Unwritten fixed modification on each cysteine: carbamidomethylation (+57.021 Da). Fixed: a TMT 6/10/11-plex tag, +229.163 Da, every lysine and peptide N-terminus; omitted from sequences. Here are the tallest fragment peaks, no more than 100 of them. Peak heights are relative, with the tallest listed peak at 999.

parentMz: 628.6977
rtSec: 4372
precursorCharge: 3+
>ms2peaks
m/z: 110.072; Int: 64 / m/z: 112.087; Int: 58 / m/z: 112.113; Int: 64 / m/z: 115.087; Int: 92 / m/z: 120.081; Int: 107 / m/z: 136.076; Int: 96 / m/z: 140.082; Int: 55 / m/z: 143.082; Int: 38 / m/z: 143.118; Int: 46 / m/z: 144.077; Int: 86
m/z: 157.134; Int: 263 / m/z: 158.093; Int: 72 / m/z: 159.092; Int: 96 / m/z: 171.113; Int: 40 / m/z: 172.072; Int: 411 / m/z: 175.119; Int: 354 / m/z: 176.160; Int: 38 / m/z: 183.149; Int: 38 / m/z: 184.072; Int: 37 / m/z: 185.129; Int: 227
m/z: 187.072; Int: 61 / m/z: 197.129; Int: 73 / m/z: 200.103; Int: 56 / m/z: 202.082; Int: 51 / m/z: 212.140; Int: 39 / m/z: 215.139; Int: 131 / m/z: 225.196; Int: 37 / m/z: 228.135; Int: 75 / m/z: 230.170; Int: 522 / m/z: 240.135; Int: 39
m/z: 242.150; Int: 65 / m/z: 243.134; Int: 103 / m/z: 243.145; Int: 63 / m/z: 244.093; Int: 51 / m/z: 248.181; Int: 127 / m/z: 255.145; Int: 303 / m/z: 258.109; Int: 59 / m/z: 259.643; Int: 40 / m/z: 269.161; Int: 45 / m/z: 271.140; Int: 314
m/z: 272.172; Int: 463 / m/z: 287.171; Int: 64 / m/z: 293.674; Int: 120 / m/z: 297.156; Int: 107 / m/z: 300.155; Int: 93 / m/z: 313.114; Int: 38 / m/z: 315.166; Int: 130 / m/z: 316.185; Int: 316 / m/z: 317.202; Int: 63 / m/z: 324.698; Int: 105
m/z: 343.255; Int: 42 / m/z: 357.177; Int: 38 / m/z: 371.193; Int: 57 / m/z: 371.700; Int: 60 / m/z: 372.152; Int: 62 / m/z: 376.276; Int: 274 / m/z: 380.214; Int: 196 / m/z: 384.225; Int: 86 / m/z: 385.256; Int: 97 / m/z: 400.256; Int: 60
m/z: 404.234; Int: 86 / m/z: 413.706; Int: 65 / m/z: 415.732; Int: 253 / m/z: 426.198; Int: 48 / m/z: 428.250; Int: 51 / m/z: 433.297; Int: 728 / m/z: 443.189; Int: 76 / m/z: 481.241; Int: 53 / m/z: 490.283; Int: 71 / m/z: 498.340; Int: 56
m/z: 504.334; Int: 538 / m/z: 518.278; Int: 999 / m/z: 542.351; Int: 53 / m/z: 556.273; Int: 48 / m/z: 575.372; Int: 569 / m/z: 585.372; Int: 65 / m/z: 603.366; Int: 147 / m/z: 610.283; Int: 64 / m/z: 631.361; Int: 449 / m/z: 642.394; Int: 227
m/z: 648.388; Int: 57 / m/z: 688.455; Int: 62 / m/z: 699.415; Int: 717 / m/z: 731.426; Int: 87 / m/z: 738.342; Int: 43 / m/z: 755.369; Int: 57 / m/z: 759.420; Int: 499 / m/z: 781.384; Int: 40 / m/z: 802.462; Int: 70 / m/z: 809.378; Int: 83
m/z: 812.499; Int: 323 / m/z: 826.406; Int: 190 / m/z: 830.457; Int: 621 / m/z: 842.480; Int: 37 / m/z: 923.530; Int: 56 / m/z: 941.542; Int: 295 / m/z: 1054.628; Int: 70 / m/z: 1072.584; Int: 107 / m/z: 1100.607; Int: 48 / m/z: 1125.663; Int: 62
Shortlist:
- SSNLQAIEIGGSLIPR (99%)
Mods: only the fixed ones | Elemental formula: C79[13C]4H143N22[15N]O26 | Calculated monoisotopic mass: 1883.0679 Da | Share of listed intensity explained: 49% | Cleavages seen: 15 of 15 | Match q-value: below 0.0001 | Protein's organism: Synechococcus elongatus
Annotated peaks: y1 at 175.119 | y2 at 272.172 | y3 at 385.256 | y4 at 498.340 | y5 at 585.372 | y6 at 642.394 | y7 at 699.415 | y8 at 812.499 | y9 at 941.542 | y10 at 1054.628 | y11 at 1125.663 | b1 at 317.202 | b2 at 404.234 | b3 at 518.278 | b4 at 631.361 | b5 at 759.420 | b6 at 830.457 | b8 at 1072.584 | y1-NH3 at 158.093 | y2-NH3 at 255.145 | y9-H2O at 923.530 | a3 at 490.283 | a4 at 603.366 | a5 at 731.426 | a6 at 802.462 | internal-GGS-H2O at 184.072 | internal-GGS at 202.082 | internal-IGG at 228.135 | internal-SNL-H2O at 297.156 | internal-EIG at 300.155 | internal-SNL at 315.166 | internal-EIGG at 357.177 | imm R-NH3 at 112.087 | intact tag at 230.170

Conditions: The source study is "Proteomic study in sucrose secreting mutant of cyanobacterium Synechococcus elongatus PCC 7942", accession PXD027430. The sample originates from Synechococcus elongatus PCC 7942 = FACHB-805. Proteolytic enzyme: trypsin. Instrument used: Q Exactive HF.